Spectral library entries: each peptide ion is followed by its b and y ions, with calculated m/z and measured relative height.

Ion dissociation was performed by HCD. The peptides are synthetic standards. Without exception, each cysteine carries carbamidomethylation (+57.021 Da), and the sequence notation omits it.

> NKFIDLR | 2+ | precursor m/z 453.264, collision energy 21
- 288.2030  100 <y2>
- 663.3824  88 <y5>
- 618.3246  56 <b5>
- 516.3140  25 <y4>
- 243.1452  23 <b2>
- 390.2136  16 <b3>
- 396.2423  14 <y6(2+)>
- 403.2299  6 <y3>
- 503.2976  4 <b4>
- 175.1190  2 <y1>
- 731.4086  1 <b6>
- 791.4774  1 <y6>

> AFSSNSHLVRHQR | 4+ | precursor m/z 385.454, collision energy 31
- 573.8156  100 <y9(2+)>
- 617.3316  79 <y10(2+)>
- 516.7941  69 <y8(2+)>
- 660.8476  58 <y11(2+)>
- 175.1190  37 <y1>
- 473.2781  37 <y7(2+)>
- 440.9008  32 <y11(3+)>
- 404.7487  31 <y6(2+)>
- 411.8902  22 <y10(3+)>
- 440.2365  21 <y3>
- 348.2066  15 <y5(2+)>
- 219.1128  12 <b2>
- 382.8795  8 <y9(3+)>
- 303.1775  7 <y2>
- 315.8545  6 <y7(3+)>
- 298.6724  5 <y4(2+)>
- 344.8652  4 <y8(3+)>
- 550.2858  2 <b10(2+)>
- 695.4059  2 <y5>

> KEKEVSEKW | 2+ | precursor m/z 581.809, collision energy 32
- 205.0972  100 <y1>
- 258.1448  69 <b2>
- 479.7638  58 <b8(2+)>
- 333.1921  54 <y2>
- 549.2667  45 <y4>

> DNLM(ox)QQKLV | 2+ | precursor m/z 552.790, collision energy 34
- 230.0771  100 <b2>
- 343.1612  32 <b3>
- 231.1703  32 <y2>
- 118.0863  27 <y1>
- 359.2653  25 <y3>
- 490.1966  22 <b4>
- 762.4178  19 <y6>
- 746.3138  15 <b6>
- 618.2552  13 <b5>
- 615.3824  7 <y5>
- 437.7080  6 <b7(2+)>
- 487.3239  6 <y4>
- 987.4928  6 <b8>
- 874.4088  4 <b7>
- 438.2546  3 <y7(2+)>
- 494.2500  3 <b8(2+)>
- 381.7126  2 <y6(2+)>

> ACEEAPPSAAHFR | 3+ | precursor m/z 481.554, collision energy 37
- 785.4053  100 <y7>
- 441.7327  86 <y8(2+)>
- 393.2063  56 <y7(2+)>
- 688.3525  42 <y6>
- 882.4581  27 <y8>
- 232.0750  22 <b2>
- 601.3205  21 <y5>
- 530.2834  16 <y4>
- 459.2463  14 <y3>
- 175.1190  11 <y1>
- 322.1874  9 <y2>
- 490.1602  8 <b4>
- 344.6799  6 <y6(2+)>
- 361.1176  5 <b3>
- 953.4952  5 <y9>
- 230.1268  4 <y3(2+)>
- 561.1973  3 <b5>
- 301.1639  2 <y5(2+)>
- 265.6453  2 <y4(2+)>
- 477.2512  1 <y9(2+)>
- 658.2501  1 <b6>
- 1082.5377  1 <y10>

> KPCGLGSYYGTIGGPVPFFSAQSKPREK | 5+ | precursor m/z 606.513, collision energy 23
- 711.3804  100 <y12(2+)>
- 474.5894  74 <y12(3+)>
- 589.3198  16 <y10(2+)>
- 866.4625  15 <y16(2+)>
- 863.4080  12 <b8>
- 662.8541  12 <y11(2+)>
- 706.3373  11 <b14(2+)>
- 615.6721  10 <y17(3+)>
- 700.3447  6 <b7>
- 809.4410  6 <y14(2+)>
- 577.9774  6 <y16(3+)>
- 539.9631  5 <y14(3+)>
- 837.9517  5 <y15(2+)>
- 592.7739  4 <b11(2+)>
- 515.7856  4 <y9(2+)>
- 513.7393  4 <b9(2+)>
- 668.3618  4 <y19(3+)>
- 558.9703  3 <y15(3+)>
- 432.2076  3 <b8(2+)>
- 529.3093  2 <y4>
- 722.7162  2 <y20(3+)>
- 1026.4713  2 <b9>
- 760.9146  2 <y13(2+)>
- 649.3547  2 <y18(3+)>
- 804.3979  2 <b16(2+)>
- 677.8267  2 <b13(2+)>
- 613.3126  2 <b6>
- 923.0045  2 <y17(2+)>
- 226.1550  2 <b2>
- 556.2912  2 <b5>
- 1184.5405  2 <b11>
- 542.2501  2 <b10(2+)>
- 754.8638  1 <b15(2+)>
- 1083.4928  1 <b10>
- 350.6760  1 <b7(2+)>
- 472.2696  1 <y8(2+)>
- 393.2156  1 <y10(3+)>
- 1411.6675  1 <b14>
- 744.4363  1 <y6>
- 443.2071  1 <b4>
- 147.1128  1 <y1>
- 1421.7535  1 <y12>

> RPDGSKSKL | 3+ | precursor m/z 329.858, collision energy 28
- 132.1019  100 <y1>
- 369.1881  90 <b3>
- 310.1923  47 <y6(2+)>
- 426.2096  42 <b4>
- 428.7354  39 <b8(2+)>
- 641.3365  30 <b6>
- 347.2289  28 <y3>
- 513.2416  27 <b5>
- 254.1611  23 <b2>
- 728.3686  18 <b7>
- 260.1969  16 <y2>
- 475.3239  15 <y4>
- 364.6879  12 <b7(2+)>

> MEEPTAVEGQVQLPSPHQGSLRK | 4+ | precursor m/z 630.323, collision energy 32
- 553.8069  100 <y10(2+)>
- 610.3489  39 <y11(2+)>
- 461.7645  38 <y8(2+)>
- 1106.6066  36 <y10>
- 659.2705  35 <b6>
- 816.4525  33 <y15(2+)>
- 758.3389  28 <b7>
- 723.9124  28 <y13(2+)>
- 674.3782  27 <y12(2+)>
- 261.0904  21 <b2>
- 390.1329  12 <b3>
- 922.5217  12 <y8>
- 880.9738  12 <y16(2+)>
- 688.4100  12 <y6>
- 560.3515  11 <y5>
- 505.2805  10 <y9(2+)>
- 413.2381  9 <y7(2+)>
- 1072.4615  9 <b10>
- 887.3815  6 <b8>
- 710.3869  5 <y20(3+)>
- 369.5403  5 <y10(3+)>
- 1009.5538  4 <y9>
- 787.9417  4 <y14(2+)>
- 1219.6906  3 <y11>
- 825.4689  3 <y7>
- 147.1128  3 <y1>
- 1016.5504  3 <y19(2+)>
- 930.5079  2 <y17(2+)>
- 407.2350  2 <y11(3+)>
- 966.0265  2 <y18(2+)>
- 588.2334  2 <b5>
- 1347.7491  2 <y12>
- 303.2139  2 <y2>

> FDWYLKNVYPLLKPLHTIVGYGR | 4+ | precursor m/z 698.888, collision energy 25
- 782.4721  100 <y14(2+)>
- 521.9838  38 <y14(3+)>
- 551.2936  32 <y5>
- 1066.5356  20 <b8>
- 452.2252  19 <y4>
- 677.4037  15 <y12(2+)>
- 664.3777  14 <y6>
- 263.1026  11 <b2>
- 620.8617  10 <y11(2+)>
- 576.3383  10 <y15(3+)>
- 782.1229  9 <y20(3+)>
- 533.7715  9 <b8(2+)>
- 1229.5990  8 <b9>
- 556.8142  8 <y10(2+)>
- 765.4254  7 <y7>
- 1112.6211  6 <y10>
- 449.1819  6 <b3>
- 733.9457  6 <y13(2+)>
- 725.3293  6 <b5>
- 967.4672  5 <b7>
- 615.3031  5 <b9(2+)>
- 710.3909  5 <b17(3+)>
- 484.2372  4 <b7(2+)>
- 1015.5684  4 <y9>
- 612.2453  3 <b4>
- 853.4243  3 <b6>
- 690.0737  3 <y18(3+)>
- 864.0038  3 <y15(2+)>
- 663.8295  3 <b10(2+)>
- 383.2163  3 <y7(2+)>
- 451.7458  2 <y8(2+)>

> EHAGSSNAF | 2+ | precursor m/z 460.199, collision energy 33
- 166.0863  100 <y1>
- 237.1234  43 <y2>
- 683.2744  41 <b7>
- 267.1088  29 <b2>
- 754.3115  16 <b8>
- 338.1459  12 <b3>
- 569.2314  10 <b6>

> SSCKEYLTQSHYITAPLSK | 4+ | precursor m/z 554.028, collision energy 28
- 673.3591  100 <y12(2+)>
- 755.3029  38 <b6>
- 444.2816  31 <y4>
- 709.3577  31 <y18(3+)>
- 616.3665  24 <y6>
- 680.3470  23 <y17(3+)>
- 729.9012  20 <y13(2+)>
- 558.8060  18 <y10(2+)>
- 622.8353  17 <y11(2+)>
- 147.1128  17 <y1>
- 234.1448  16 <y2>
- 515.2900  11 <y9(2+)>
- 592.2396  11 <b5>
- 729.4505  11 <y7>
- 175.0713  10 <b2>
- 811.4329  9 <y14(2+)>
- 892.5139  5 <y8>
- 799.3694  5 <b13(2+)>
- 868.3869  5 <b7>
- 742.8274  5 <b12(2+)>
- 434.6971  4 <b7(2+)>
- 222.6445  4 <y4(2+)>

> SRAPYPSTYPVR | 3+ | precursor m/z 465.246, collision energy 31
- 575.2936  100 <b5>
- 371.2401  50 <y3>
- 315.1775  44 <b3>
- 722.3832  37 <y6>
- 635.3511  31 <y5>
- 534.3035  26 <y4>
- 575.7982  22 <y10(2+)>
- 819.4359  18 <y7>
- 175.1190  12 <y1>
- 410.2216  9 <y7(2+)>
- 186.1237  8 <y3(2+)>
- 412.2303  7 <b4>
- 244.1404  7 <b2>
- 860.4261  4 <b8>
- 336.6768  4 <b6(2+)>
- 274.1874  2 <y2>
- 206.6188  1 <b4(2+)>

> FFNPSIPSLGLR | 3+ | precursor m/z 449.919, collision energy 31
- 642.3933  100 <y6>
- 409.1870  37 <b3>
- 295.1441  27 <b2>
- 175.1190  20 <y1>
- 545.3406  20 <y5>
- 345.2245  20 <y3>
- 593.2719  8 <b5>
- 321.7003  8 <y6(2+)>
- 458.3085  7 <y4>
- 842.5094  7 <y8>
- 755.4774  7 <y7>